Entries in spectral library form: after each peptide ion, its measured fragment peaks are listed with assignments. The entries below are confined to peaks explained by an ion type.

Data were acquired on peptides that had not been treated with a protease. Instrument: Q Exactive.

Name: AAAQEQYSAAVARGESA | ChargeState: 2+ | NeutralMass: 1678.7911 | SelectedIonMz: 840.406
Ion m/z	Height	annotation
143.0818	16.60	b2
200.1032	24.35	int(AQ)
214.1186	14.72	b3
258.1092	15.62	int(QE)
271.1404	8.23	int(AAQ)
329.1455	16.08	int(AQE)
342.1772	7.90	b4
386.1674	3.94	int(QEQ)
400.1823	9.38	int(AAQE)
471.2204	9.20	b5
519.2527	11.41	y5
590.2901	40.45	y6
599.2786	8.01	b6
689.3583	29.39	y7
724.8418	7.81	y14-H2O^2
742.3858	7.39	y8-H2O
760.3965	41.19	y8
762.3403	3.86	b7
831.4332	36.69	y9
918.4649	100.00	y10
1081.5288	89.50	y11
1191.5785	7.35	y12-H2O
1209.5870	55.86	y12
1320.6211	10.93	y13-H2O
1338.6307	52.44	y13
1466.7010	6.58	y14
Estimated confidence: 99%

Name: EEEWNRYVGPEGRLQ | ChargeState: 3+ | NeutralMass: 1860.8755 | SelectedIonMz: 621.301
Ion m/z	Height	annotation
147.0767	13.13	y1
157.0975	15.45	int(VG)
159.0919	28.08	imm(W)
199.1079	22.74	int(PE-CO)
227.1028	33.42	int(PE)
231.0975	16.96	a2
241.0816	23.41	b2-H2O
350.1936	23.27	y6^2
473.2826	34.13	y4
602.3282	31.93	y5
644.8404	22.19	y11^2
699.3802	37.57	y6
737.8836	35.03	y12^2
756.4009	100.00	y7
802.4050	26.49	y13^2
826.3495	37.38	b6-H2O
989.4162	29.05	b7-H2O
Estimated confidence: 99%

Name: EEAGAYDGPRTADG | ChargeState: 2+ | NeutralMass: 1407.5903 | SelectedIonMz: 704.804
Ion m/z	Height	annotation
155.0815	3.63	int(GP)
191.0668	3.16	y2
200.1033	7.13	int(AGA)
231.0977	21.96	a2
241.0819	21.84	b2-H2O
259.0930	17.07	b2
312.1195	27.32	b3-H2O
369.1408	41.80	b4-H2O
440.1778	10.48	b5-H2O
598.2930	14.48	y6-H2O
616.3065	13.62	y6
673.3266	100.00	y7
788.3547	45.07	y8
951.4180	54.93	y9
1004.4439	3.49	y10-H2O
1022.4495	13.43	y10
1079.4725	29.03	y11
1150.5142	30.83	y12
Estimated confidence: 99%

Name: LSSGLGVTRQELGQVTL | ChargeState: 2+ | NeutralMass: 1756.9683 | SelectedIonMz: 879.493
Ion m/z	Height	annotation
173.1288	15.24	a2
201.1235	52.76	b2
233.1497	64.80	y2
285.1562	33.08	int(GQV)
299.1714	28.37	int(LGQ)
345.1769	30.12	b4
430.2674	27.83	a5
458.2615	29.73	b5
713.8875	33.80	b14^2
1128.6036	100.00	b11
1144.6346	50.52	y10
1241.6859	90.15	b12
1298.7159	59.11	b13
1398.7723	15.97	a14
1426.7734	58.90	b14
1525.8373	33.85	b15
Estimated confidence: 99%